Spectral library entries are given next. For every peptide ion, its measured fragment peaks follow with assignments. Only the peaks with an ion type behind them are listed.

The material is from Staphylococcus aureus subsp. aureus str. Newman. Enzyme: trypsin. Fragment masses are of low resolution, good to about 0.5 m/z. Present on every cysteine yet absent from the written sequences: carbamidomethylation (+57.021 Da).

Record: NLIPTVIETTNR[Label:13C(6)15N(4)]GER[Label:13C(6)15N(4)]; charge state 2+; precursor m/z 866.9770
341.30 92 b3
371.20 49 y3
427.32 54 y7++
522.37 36 b5-NH3
537.50 43 y4
696.82 755 y12++
753.57 359 y13++
858.26 999 p-H2O++
964.59 173 b9-NH3 or y8-H2O
982.58 40 y8
1095.64 79 y9
1176.57 78 y10-H2O
1295.78 40 y11
1362.98 55 b12
1392.81 379 y12
1393.88 135 y12 isotope
1549.03 167 b14
1550.07 96 b14 isotope
Estimated confidence: firm

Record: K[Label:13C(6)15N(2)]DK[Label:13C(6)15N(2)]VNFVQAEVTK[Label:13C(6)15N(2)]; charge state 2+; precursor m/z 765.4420
234.11 62 b2-H2O
252.17 59 b2
256.14 128 y2
355.20 68 y3
388.21 110 b3
465.26 54 y8++
469.38 354 b4-H2O
484.36 71 y4
487.42 91 b4
555.33 263 y5
639.76 531 y11++
683.39 325 y6
688.62 208 b12++ or y12-H2O++
697.46 836 y12++
730.46 273 b6-H2O
756.26 972 p-H2O++
782.56 383 y7
847.51 232 b7
848.56 52 b7 isotope
929.52 413 y8
930.59 74 y8 isotope
975.67 170 b8
1043.51 999 y9
1044.64 250 y9 isotope
1046.70 90 b9
1142.68 475 y10
1143.75 137 y10 isotope
1175.72 208 b10
1176.71 83 b10 isotope
1256.76 66 b11-H2O
1274.78 430 b11
1275.82 78 b11 isotope
1278.74 146 y11
1279.78 69 y11 isotope
1393.84 110 y12
Estimated confidence: firm

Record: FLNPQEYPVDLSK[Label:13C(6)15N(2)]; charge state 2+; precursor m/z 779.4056
261.14 61 b2
355.22 43 y3
375.20 198 b3
470.33 41 y4
543.84 55 y9++
592.31 529 y10++
649.35 619 y11++
666.45 264 y6
712.36 120 b6-NH3
729.32 136 b6
770.64 84 p-H2O++
829.51 319 y7
875.48 82 b7-NH3
892.51 145 b7
940.64 46 y8-H2O
958.60 132 y8
1086.67 57 y9
1088.60 43 b9
1183.67 999 y10
1184.65 33 y10 isotope
1203.63 24 b10
1297.74 217 y11
1316.80 35 b11
Estimated confidence: firm